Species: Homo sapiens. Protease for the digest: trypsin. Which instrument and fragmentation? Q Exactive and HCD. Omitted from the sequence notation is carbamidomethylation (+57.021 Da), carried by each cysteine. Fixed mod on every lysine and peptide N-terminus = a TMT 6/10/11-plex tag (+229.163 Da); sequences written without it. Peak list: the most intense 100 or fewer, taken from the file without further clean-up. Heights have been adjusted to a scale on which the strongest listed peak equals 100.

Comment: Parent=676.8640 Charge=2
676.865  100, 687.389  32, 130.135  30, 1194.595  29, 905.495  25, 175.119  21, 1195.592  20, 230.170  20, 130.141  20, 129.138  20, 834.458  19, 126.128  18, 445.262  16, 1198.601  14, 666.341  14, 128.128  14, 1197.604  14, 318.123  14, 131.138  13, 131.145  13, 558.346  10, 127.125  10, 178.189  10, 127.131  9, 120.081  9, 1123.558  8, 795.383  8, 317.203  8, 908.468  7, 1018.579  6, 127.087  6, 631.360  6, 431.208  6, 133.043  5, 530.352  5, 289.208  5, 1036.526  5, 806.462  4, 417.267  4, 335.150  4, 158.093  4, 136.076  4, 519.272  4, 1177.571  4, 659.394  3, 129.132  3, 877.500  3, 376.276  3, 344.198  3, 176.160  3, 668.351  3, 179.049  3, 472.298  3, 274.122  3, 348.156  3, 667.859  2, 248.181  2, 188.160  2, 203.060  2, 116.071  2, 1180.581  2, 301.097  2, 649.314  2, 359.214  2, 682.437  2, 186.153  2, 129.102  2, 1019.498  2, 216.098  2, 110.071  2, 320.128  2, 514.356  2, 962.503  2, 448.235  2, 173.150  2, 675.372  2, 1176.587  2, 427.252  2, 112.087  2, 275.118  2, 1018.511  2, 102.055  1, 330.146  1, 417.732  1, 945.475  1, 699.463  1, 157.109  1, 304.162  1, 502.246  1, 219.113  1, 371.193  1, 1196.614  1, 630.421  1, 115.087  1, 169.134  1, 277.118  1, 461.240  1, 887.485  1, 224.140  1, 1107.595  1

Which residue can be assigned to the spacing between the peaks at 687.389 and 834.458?
Gap of 147.069 observed, consistent with residue mass 147.068 for phenylalanine (F).

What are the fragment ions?
676.87: p++, 687.39: b4+, 130.14: tag reporter, 905.50: b6+, 175.12: y1+, 230.17: whole tag, 130.14: tag reporter, 129.14: tag reporter, 834.46: b5+, 126.13: tag reporter, 445.26: b2+, 666.34: y5+, 128.13: tag reporter, 318.12: y2-NH3+, 131.14: tag reporter, 131.15: tag reporter, 558.35: b3+, 127.13: tag reporter, 127.13: tag reporter, 120.08: F immonium, 795.38: y6+, 317.20: b1+, 908.47: y7+, 1018.58: b7+, 431.21: y3-NH3+, 133.04: C(cam) immonium, 530.35: a3+, 289.21: a1+, 1036.53: y8+, 806.46: a5+, 417.27: a2+, 335.15: y2+, 158.09: y1-NH3+, 519.27: y4+, 659.39: a4+, 129.13: tag reporter, 877.50: a6+, 668.35: p-NH3++, 274.12: internal LC, 348.16: internal EFA, 667.86: p-H2O++, 649.31: y5-NH3+, 1019.50: y8-NH3+, 448.24: y3+, 427.25: b2-H2O+, 112.09: R-NH3 immonium, 1018.51: y8-H2O+, 102.06: E immonium, 330.15: internal EFA-H2O, 157.11: y1-H2O+, 502.25: y4-NH3+, 219.11: internal FA, 371.19: internal QIE, 277.12: internal EF, 461.24: internal IEFA, 887.49: b6-H2O+

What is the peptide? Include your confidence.
SQIEFALCR
Confidence: 99%